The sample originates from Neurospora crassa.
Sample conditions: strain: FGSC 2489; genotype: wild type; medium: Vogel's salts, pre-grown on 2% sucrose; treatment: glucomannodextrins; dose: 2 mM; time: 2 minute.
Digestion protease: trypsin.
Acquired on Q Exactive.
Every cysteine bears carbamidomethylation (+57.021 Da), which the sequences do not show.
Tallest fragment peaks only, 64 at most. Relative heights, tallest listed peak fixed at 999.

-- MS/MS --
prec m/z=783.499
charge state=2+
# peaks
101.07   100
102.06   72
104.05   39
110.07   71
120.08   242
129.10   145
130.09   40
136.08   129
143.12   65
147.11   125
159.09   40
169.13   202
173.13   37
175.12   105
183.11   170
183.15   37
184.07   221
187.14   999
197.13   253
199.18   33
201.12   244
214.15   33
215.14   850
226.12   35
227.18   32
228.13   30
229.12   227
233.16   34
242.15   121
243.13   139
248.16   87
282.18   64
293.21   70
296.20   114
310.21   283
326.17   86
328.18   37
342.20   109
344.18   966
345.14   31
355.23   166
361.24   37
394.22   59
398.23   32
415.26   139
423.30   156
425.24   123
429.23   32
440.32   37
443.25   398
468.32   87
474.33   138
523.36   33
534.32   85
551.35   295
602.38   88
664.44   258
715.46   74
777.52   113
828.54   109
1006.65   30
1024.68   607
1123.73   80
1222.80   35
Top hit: TLEVVPVLLQLLTK
Match confidence: 99%
Formula: C74H132N16O20
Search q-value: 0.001
Protein's organism: Neurospora crassa
Measured neutral mass: 1564.983 Da
Termini: one end was not made by the enzyme
Labelled peaks:
187.14  a2+
344.18  b3+
215.14  b2+
1024.68  y9+
443.25  b4+
551.35  PVLLQ internal
310.21  PVL internal
664.44  PVLLQL internal
197.13  b2-H2O+
201.12  EV-CO internal
229.12  EV internal
355.23  LLQ internal
423.30  PVLL internal
129.10  y1-H2O+
243.13  LE internal
415.26  a4+
474.33  y4+
147.11  y1+
425.24  b4-H2O+
242.15  LQ internal
296.20  VVP internal
342.20  LEV internal
828.54  y7+
101.07  imm. Q
602.38  y5+
468.32  LLQL internal
248.16  y2+
326.17  b3-H2O+
1123.73  y10+
715.46  y6+
102.06  imm. E
130.09  y1-NH3+
361.24  y3+
328.18  EVV internal
1222.80  y11+
214.15  LQ-CO internal
199.18  LL-CO internal
227.18  LL internal
1006.65  y9-H2O+